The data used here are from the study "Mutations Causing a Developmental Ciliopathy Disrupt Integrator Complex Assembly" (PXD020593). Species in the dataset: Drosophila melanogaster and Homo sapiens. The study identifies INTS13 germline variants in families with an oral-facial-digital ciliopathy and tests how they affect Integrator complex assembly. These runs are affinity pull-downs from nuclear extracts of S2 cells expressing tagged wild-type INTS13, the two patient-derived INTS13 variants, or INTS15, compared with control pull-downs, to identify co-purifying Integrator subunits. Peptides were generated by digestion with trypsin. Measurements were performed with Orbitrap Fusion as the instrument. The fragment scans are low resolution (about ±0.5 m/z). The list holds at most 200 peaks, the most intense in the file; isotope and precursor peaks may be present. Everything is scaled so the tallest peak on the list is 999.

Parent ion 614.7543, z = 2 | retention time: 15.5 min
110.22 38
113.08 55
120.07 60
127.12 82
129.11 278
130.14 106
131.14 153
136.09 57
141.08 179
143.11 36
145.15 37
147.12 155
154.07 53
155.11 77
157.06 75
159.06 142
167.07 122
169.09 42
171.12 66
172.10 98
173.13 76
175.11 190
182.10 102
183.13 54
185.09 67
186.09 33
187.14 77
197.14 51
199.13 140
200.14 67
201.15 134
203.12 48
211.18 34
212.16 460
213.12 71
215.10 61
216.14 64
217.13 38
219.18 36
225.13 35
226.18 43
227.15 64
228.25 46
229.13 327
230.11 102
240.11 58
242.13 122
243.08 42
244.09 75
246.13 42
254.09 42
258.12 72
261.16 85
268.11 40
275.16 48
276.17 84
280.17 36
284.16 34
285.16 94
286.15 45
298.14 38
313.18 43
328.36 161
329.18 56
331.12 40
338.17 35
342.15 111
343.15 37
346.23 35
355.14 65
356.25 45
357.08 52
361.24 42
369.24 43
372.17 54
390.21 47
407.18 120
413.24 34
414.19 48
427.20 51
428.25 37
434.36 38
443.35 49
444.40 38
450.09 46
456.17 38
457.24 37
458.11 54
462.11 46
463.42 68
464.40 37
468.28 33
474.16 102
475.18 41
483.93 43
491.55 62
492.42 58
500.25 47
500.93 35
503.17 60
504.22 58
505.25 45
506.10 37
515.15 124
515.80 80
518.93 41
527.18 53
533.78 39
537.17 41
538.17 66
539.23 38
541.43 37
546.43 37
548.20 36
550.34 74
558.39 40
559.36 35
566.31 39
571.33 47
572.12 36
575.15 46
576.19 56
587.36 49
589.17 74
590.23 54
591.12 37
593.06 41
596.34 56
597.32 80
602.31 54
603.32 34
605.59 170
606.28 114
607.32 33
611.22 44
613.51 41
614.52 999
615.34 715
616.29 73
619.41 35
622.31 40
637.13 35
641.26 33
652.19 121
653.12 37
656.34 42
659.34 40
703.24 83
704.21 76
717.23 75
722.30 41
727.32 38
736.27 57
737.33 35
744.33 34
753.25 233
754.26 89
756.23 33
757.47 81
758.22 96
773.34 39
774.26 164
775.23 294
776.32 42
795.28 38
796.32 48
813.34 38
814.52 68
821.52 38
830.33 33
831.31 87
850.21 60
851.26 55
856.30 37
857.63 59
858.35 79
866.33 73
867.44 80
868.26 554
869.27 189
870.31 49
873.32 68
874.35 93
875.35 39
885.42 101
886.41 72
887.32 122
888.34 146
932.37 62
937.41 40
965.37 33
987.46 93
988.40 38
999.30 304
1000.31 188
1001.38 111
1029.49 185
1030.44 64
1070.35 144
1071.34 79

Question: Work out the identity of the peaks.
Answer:
y1 +K: 147.12
y2 +E: 276.17
y3 +M: 407.18
y4 +M: 538.17
y5 +N: 652.19
y6 +T: 753.25
y7 +D: 868.26
y8 +M: 999.30
y9 +A: 1070.35
b2 +GT: 159.06
y1-H2O: 129.11
y2-H2O: 258.12
y6-NH3: 736.27
b2-H2O: 141.08
b5-H2O: 458.11
precursor-H2O 2+: 605.59
y5 isotope: 653.12
y6-NH3 isotope: 737.33
y6 isotope: 754.26
y7 isotope: 869.27
y8 isotope: 1000.31
y9 isotope: 1071.34

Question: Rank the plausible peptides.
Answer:
- GTAMDTNMMEK (high, 99%)

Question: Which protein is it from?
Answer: Eukaryotic translation initiation factor 3 subunit G-1 (eIF3g1, Q9W4X7, Drosophila melanogaster), residues 138 to 148.

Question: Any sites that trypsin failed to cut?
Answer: There are none.